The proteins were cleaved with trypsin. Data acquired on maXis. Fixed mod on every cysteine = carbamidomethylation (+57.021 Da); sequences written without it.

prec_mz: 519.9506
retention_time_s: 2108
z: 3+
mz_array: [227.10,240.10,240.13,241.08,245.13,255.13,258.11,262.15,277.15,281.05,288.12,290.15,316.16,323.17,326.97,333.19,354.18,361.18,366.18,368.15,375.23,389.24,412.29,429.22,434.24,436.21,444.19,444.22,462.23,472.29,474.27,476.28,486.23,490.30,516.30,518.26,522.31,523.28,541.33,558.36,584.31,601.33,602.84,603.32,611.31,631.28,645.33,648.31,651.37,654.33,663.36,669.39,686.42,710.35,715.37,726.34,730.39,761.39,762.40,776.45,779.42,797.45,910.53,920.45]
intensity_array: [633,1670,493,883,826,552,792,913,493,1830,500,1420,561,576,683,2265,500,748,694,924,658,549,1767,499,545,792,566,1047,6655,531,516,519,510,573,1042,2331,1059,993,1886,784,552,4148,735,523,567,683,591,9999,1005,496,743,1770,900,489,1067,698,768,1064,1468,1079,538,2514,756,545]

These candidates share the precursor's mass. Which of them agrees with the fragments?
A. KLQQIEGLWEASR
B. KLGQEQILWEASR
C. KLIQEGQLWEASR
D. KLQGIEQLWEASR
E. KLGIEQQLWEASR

E - KLGIEQQLWEASR. b and y ions matched: 8 for A, 8 for B, 9 for C, 9 for D and 11 for E.

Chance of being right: 0.99
Fragment matches: 648.31 (y5) | 462.23 (y4) | 797.45 (b7) | 333.19 (y3) | 541.33 (b5) | 669.39 (b6) | 412.29 (b4) | 240.10 (internal EQ-H2O) | 715.37 (y12(2+)) | 761.39 (y6) | 444.22 (y4-H2O) | 262.15 (y2) | 245.13 (y2-NH3) | 258.11 (internal EQ) | 910.53 (b8) | 631.28 (y5-NH3) | 316.16 (y3-NH3) | 779.42 (precursor(2+)) | 288.12 (internal EAS)